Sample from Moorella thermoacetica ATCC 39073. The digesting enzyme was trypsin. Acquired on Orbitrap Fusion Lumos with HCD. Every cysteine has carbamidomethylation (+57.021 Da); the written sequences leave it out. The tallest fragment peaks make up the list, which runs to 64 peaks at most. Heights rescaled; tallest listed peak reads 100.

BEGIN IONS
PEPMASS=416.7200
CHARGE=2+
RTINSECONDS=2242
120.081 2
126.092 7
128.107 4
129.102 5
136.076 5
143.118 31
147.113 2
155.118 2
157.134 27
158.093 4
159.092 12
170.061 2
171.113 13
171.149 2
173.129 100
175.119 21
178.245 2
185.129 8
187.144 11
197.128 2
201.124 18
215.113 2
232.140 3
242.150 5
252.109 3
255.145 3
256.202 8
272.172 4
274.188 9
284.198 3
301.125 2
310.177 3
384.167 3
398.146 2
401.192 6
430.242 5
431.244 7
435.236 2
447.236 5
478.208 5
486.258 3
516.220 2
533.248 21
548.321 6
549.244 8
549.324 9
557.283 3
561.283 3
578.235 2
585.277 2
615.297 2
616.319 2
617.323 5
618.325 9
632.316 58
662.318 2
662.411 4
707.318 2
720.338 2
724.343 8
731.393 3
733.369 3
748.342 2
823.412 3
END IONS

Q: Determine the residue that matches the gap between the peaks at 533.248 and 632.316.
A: Gap of 99.068 observed, consistent with residue mass 99.068 for valine (V).

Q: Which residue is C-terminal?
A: R (arginine).

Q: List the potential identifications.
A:
* TVVDWGR (confidence 95%)

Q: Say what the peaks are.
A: {"a2": 173.13, "y5": 632.32, "y1": 175.12, "y4": 533.25, "b2": 201.12, "Imm-W": 159.09, "y3-NH3": 401.19, "y1-NH3": 158.09, "y2": 232.14, "y2-NH3": 215.11, "y4-NH3": 516.22}